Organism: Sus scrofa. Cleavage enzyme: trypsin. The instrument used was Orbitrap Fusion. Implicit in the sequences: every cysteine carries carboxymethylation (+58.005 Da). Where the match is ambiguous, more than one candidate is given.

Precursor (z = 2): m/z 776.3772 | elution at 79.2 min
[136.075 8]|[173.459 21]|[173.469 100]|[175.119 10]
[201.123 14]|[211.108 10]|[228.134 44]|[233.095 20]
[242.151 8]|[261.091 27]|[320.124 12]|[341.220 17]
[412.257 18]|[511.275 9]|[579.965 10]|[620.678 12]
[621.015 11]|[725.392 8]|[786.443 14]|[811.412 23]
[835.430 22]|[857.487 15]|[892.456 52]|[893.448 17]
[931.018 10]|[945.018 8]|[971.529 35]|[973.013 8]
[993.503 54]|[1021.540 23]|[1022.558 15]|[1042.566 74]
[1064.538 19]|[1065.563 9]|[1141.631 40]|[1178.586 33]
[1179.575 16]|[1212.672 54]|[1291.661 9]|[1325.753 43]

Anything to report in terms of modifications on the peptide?
Modifications to report: none.

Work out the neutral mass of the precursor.
Neutral mass: 1550.740 Da; formula: (m/z − 1.00728) × 2.

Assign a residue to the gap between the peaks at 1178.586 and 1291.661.
Peak-to-peak difference 113.075; matches leucine or isoleucine (L/I), residue mass 113.084.

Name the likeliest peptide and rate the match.
CVINATGPFTDTVR
Match confidence: 0.99
Could also be: none in contention

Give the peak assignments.
175.12 (y1+); 233.10 (a2+); 261.09 (b2+); 835.43 (y7+); 892.46 (y8+); 993.50 (y9+); 1064.54 (y10+); 1178.59 (y11+); 1291.66 (y12+)

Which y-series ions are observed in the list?
y1, y7, y8, y9, y10, y11 and y12.

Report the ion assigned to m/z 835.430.
Ion: y7+. m/z: 835.430. Corresponds to the last 7 residues (PFTDTVR), charge 1+.

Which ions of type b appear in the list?
b2.